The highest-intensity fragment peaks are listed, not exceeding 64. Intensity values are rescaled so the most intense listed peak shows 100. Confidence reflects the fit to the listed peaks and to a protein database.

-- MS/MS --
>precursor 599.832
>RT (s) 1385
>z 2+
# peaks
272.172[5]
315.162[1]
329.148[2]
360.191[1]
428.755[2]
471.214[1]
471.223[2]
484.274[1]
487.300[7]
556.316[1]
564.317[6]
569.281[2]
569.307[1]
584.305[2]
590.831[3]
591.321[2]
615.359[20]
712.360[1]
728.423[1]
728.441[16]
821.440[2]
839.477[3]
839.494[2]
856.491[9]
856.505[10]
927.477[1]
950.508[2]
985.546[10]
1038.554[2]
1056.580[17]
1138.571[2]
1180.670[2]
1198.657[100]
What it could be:
1) AAAEQLQSKPR, 99%
PTMs: none
Chemical formula: C50H87N17O17
Theoretical neutral mass: 1197.6466 Da
Observed mass: 1197.649 Da
Marked peaks: 272.172 = y2 | 329.148 = internal AEQ | 428.755 = y7++ | 471.223 = b5 | 484.274 = y8-H2O++ | 487.300 = y4 | 564.317 = y10++ | 584.305 = b6 | 590.831 = p-H2O++ | 591.321 = p-NH3++ | 615.359 = y5 | 712.360 = b7 | 728.441 = y6 | 839.477 = y7-NH3 | 856.505 = y7 | 985.546 = y8 | 1056.580 = y9 | 1198.657 = p

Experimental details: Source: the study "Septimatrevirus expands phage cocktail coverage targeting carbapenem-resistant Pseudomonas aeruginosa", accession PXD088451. The digest was prepared with trypsin. Instrument used: timsTOF HT.